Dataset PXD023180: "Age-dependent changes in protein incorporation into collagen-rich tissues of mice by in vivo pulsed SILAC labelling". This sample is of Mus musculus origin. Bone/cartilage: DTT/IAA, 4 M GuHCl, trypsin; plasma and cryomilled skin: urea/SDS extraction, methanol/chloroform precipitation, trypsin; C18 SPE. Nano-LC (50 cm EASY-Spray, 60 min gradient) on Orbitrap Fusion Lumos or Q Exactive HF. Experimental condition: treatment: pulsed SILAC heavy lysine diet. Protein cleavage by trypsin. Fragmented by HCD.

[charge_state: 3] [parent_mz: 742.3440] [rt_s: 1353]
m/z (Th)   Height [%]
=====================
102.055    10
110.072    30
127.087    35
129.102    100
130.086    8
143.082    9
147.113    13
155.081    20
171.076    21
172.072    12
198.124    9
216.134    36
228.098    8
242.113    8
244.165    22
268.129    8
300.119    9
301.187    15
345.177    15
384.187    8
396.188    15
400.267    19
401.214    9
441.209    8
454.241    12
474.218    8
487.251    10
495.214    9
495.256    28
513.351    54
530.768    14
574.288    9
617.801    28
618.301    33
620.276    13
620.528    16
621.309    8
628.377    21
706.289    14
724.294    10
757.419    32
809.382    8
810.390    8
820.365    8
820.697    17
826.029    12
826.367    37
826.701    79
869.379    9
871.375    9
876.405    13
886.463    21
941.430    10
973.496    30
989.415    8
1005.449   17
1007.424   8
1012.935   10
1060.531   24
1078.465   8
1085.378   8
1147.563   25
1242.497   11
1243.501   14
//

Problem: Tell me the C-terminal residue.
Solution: K = lysine.

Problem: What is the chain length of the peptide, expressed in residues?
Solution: Number of residues: 21.

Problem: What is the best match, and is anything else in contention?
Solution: SKEESNSTGSASSSEEDIRPK 0.99

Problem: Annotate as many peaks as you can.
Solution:
102.055  E immonium
129.102  y1-H2O
130.086  y1-NH3
147.113  y1
198.124  b2-H2O
216.134  b2
244.165  y2
345.177  b3
400.267  y3
474.218  b4
487.251  y8++
495.214  b10-H2O++
513.351  y4
530.768  y9++
574.288  y10++
628.377  y5
757.419  y6
876.405  y17++
886.463  y7
973.496  y8
989.415  b10-H2O
1005.449  y19++
1007.424  b10
1060.531  y9
1078.465  b11
1147.563  y10

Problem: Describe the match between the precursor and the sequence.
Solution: m/z calculated: 742.3437. Resulting error: +0.5 ppm.

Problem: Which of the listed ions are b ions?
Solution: b2, b3, b4, b10 and b11.

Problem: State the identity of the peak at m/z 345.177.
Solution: m/z 345.177: b3, the first 3 residues (SKE), charge 1+.

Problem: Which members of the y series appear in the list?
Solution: y1, y2, y3, y4, y5, y6, y7, y8, y9, y10, y17 and y19.